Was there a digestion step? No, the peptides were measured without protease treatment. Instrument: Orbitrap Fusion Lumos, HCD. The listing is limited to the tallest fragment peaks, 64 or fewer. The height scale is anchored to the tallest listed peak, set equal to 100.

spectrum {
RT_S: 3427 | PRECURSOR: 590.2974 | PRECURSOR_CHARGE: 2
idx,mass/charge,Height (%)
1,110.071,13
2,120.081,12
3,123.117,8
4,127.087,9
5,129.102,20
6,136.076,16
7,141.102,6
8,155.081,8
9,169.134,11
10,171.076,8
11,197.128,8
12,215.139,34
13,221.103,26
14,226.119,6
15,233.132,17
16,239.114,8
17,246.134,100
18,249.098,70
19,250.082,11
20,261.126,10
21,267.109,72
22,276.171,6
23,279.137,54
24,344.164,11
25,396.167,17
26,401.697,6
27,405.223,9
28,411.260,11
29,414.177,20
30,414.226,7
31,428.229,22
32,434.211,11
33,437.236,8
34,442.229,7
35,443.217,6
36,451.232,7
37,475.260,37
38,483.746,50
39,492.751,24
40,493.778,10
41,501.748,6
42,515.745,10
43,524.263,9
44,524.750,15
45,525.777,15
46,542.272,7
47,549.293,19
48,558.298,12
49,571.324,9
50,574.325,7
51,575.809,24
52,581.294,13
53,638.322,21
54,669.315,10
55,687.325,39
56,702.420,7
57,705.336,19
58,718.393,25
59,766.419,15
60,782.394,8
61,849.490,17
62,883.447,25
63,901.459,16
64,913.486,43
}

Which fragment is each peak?
mz,ion
279.137,y2 +M(ox)I
475.260,y4 +PV
638.322,y5 +Y
766.419,y6 +K
913.486,y7 +F
525.777,y8++ +H
267.109,b2 +EH
414.177,b3 +F
542.272,b4 +K
705.336,b5 +Y
401.697,b6++ +P
901.459,b7 +V
451.232,b7++
524.750,b8++ +M(ox)
215.139,y2-CH4SO
261.126,y2-H2O
411.260,y4-CH4SO
574.325,y5-CH4SO
702.420,y6-CH4SO
849.490,y7-CH4SO
493.778,y8-CH4SO++
249.098,b2-H2O
396.167,b3-H2O
524.263,b4-H2O
687.325,b5-H2O
344.164,b5-H2O++
883.447,b7-H2O
442.229,b7-H2O++
515.745,b8-H2O++
239.114,a2
558.298,precursor-CH4SO++
581.294,precursor-H2O++
169.134,int PV-CO
197.128,int PV
276.171,int FK
110.071,immonium H
120.081,immonium F
136.076,immonium Y

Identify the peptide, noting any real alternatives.
EHFKYPVM(ox)I
Conf.: confident, 99%

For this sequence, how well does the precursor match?
The calculated m/z is 590.2970, so the error is +0.7 ppm.